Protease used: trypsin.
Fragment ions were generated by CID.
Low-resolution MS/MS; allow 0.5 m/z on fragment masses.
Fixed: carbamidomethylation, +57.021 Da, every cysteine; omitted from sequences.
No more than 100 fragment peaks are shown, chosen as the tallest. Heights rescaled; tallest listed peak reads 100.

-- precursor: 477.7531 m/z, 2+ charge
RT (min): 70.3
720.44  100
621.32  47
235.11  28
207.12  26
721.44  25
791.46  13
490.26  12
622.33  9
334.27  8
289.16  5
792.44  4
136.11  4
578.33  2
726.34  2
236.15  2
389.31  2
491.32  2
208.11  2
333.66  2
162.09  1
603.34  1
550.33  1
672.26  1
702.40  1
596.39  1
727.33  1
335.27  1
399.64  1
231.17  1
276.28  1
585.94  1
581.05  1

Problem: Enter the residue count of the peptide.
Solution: Length: 8 residues.

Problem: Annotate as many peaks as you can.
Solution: 720.44 = y6 | 621.32 = y5 | 235.11 = b2 | 207.12 = a2 | 721.44 = y6 isotope | 791.46 = y7 | 490.26 = y4 | 622.33 = y5 isotope | 334.27 = b3 | 792.44 = y7 isotope | 578.33 = b5 | 491.32 = y4 isotope

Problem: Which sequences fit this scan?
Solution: YAVMLTEK
Conf.: 99%

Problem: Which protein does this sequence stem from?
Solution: DNA gyrase subunit A (gyrA, Q6MRR7, Bdellovibrio bacteriovorus), residues 612 to 619.

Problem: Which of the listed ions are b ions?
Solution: b2, b3 and b5.